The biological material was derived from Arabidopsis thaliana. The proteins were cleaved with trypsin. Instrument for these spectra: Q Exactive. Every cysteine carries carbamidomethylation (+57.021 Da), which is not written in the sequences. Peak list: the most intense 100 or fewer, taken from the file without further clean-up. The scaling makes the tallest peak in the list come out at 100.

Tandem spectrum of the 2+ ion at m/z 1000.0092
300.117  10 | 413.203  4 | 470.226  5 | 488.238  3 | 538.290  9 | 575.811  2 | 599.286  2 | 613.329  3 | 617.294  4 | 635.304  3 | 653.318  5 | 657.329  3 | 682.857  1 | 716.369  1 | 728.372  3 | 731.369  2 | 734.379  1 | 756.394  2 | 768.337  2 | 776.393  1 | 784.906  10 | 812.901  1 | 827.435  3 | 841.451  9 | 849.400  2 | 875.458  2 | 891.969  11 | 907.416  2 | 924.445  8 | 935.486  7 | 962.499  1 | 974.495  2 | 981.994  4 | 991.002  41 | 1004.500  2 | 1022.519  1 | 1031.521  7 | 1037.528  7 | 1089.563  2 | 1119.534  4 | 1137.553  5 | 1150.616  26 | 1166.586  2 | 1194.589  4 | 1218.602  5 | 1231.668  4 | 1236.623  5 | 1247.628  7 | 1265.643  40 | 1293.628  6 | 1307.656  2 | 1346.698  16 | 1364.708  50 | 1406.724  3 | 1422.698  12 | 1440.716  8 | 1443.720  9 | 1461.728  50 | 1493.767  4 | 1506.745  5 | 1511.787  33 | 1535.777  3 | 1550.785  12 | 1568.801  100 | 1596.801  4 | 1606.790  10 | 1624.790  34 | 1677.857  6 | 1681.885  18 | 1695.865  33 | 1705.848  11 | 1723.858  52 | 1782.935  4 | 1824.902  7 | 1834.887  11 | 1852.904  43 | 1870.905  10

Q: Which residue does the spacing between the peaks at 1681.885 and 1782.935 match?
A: Taking the difference yields 101.050, in agreement with threonine (T), residue mass 101.048.

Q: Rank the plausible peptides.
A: ESTLGFVDLLRDDYVEK [secure]

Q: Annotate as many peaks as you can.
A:
y4 538.290
y5 653.318
y6 768.337
y7 924.445
y8 1037.528
y9 1150.616
y9^2+ 575.811
y10 1265.643
y11 1364.708
y11^2+ 682.857
y12 1511.787
y12^2+ 756.394
y13 1568.801
y13^2+ 784.906
y14 1681.885
y14^2+ 841.451
y15 1782.935
y15^2+ 891.969
y16^2+ 935.486
b5 488.238
b6 635.304
b7 734.379
b8 849.400
b11 1231.668
b12 1346.698
b13 1461.728
b13^2+ 731.369
b14 1624.790
b14^2+ 812.901
b15 1723.858
b16 1852.904
y7-NH3 907.416
y10-H2O 1247.628
y12-H2O 1493.767
y13-H2O 1550.785
y13-NH3^2+ 776.393
b3-H2O 300.117
b4-H2O 413.203
b5-H2O 470.226
b6-H2O 617.294
b7-H2O 716.369
b13-H2O 1443.720
b14-H2O 1606.790
b15-H2O 1705.848
b16-H2O 1834.887
a14 1596.801
a15 1695.865
a16 1824.902
parent-H2O^2+ 991.002